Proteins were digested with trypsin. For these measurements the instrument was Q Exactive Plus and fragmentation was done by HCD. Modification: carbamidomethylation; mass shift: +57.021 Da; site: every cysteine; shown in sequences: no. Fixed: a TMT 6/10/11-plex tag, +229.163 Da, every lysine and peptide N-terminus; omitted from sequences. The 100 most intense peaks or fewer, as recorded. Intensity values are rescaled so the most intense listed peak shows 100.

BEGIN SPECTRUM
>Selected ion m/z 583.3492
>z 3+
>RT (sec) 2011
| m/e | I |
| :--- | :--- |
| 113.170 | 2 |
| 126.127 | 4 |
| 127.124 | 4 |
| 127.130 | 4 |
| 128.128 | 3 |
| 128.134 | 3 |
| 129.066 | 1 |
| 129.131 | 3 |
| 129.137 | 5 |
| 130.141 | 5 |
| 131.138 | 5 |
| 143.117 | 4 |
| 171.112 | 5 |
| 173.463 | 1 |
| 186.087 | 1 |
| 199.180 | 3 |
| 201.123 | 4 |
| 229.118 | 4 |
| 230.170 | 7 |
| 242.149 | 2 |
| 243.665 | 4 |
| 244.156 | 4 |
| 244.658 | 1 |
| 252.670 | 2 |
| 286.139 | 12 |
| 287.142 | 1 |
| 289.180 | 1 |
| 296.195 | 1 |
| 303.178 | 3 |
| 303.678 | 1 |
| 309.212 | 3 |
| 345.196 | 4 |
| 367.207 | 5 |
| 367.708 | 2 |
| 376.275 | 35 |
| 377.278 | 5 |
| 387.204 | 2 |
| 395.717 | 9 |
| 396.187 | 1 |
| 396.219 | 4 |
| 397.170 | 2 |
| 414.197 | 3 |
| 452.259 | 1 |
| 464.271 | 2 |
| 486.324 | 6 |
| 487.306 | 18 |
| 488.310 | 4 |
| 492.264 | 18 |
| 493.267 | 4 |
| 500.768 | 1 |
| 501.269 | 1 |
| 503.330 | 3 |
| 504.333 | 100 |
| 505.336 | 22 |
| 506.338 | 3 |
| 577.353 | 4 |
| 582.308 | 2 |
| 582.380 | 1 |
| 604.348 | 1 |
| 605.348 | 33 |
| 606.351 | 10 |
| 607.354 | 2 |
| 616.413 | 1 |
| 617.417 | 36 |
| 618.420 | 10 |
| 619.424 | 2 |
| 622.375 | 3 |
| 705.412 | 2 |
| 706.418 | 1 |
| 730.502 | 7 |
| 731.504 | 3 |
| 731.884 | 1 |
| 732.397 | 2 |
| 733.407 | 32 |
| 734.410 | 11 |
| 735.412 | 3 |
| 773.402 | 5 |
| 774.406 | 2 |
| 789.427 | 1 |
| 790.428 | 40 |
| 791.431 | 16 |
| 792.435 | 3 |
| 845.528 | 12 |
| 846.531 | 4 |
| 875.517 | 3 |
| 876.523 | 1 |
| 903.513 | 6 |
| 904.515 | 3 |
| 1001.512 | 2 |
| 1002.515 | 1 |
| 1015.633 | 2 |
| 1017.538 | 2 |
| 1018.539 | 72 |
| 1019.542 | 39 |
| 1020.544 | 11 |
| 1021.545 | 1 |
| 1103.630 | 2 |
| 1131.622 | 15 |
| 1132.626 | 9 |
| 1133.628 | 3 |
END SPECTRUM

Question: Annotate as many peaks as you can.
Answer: tag reporter = 126.13, tag reporter = 127.12, tag reporter = 127.13, tag reporter = 128.13, tag reporter = 128.13, tag reporter = 129.13, tag reporter = 129.14, tag reporter = 130.14, tag reporter = 131.14, internal-GL-28 = 143.12, internal-GL = 171.11, internal-QG = 186.09, internal-LD-28 = 201.12, internal-LD = 229.12, tag ion = 230.17, internal-LQ = 242.15, y2-17^2 = 244.16, y2-17^2 iso1 = 244.66, y2^2 = 252.67, internal-GLD = 286.14, internal-GLD iso1 = 287.14, y3^2 = 309.21, b1 = 345.20, y1 = 376.28, y1 iso1 = 377.28, internal-QGLD = 414.20, a2 = 464.27, y2-18 = 486.32, y2-17 = 487.31, y2-17 iso1 = 488.31, b2 = 492.26, b2 iso1 = 493.27, y2 = 504.33, y2 iso1 = 505.34, y2 iso2 = 506.34, b3 = 605.35, b3 iso1 = 606.35, b3 iso2 = 607.35, y3 = 617.42, y3 iso1 = 618.42, y3 iso2 = 619.42, a4 = 705.41, a4 iso1 = 706.42, y4 = 730.50, y4 iso1 = 731.50, b4 = 733.41, b4 iso1 = 734.41, b4 iso2 = 735.41, b5-17 = 773.40, b5-17 iso1 = 774.41, b5 = 790.43, b5 iso1 = 791.43, b5 iso2 = 792.44, y5 = 845.53, y5 iso1 = 846.53, a6 = 875.52, a6 iso1 = 876.52, b6 = 903.51, b6 iso1 = 904.52, b7-17 = 1001.51, b7-17 iso1 = 1002.52, y7 = 1015.63, b7 = 1018.54, b7 iso1 = 1019.54, b7 iso2 = 1020.54, b7 iso3 = 1021.55, a8 = 1103.63, b8 = 1131.62, b8 iso1 = 1132.63, b8 iso2 = 1133.63

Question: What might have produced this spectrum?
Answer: DFLQGLDLIQK, firm

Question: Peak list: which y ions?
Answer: y1, y2, y3, y4, y5 and y7.

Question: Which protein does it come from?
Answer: Chitin synthase-like protein (CTHT_0049020, G0SB61, Chaetomium thermophilum), residues 274 to 284.

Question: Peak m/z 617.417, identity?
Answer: Ion: y3. m/z: 617.417. Corresponds to the last 3 residues (IQK), charge 1+.